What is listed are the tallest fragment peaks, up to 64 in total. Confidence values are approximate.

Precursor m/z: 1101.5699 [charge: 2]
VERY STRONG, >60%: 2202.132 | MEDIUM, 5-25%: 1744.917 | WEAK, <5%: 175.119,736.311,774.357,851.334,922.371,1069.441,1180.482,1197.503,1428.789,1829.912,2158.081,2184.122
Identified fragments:
mz,ion
175.119,y1 +R
1428.789,y13
1744.917,y15 +C[+57.0215]R
774.357,b7
1829.912,b17
2202.132,prec
Hits:
- ALSADC[+57.0215]RPVGIEVFSVQPTR - 60%

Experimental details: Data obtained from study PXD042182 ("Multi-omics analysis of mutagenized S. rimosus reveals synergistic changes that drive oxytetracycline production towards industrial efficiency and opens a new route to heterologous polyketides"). The sample comes from Streptomyces rimosus subsp. rimosus. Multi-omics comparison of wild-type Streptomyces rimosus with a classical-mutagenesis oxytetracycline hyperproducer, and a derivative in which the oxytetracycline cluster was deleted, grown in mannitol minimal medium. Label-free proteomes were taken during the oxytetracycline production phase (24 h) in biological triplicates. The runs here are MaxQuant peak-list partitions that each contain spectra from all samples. Conditions of this sample: material: cells. Digestion was done with trypsin. The instrument in this experiment was Q Exactive HF. Processing: isotope clusters collapsed and converted to charge 1; other peaks left as measured.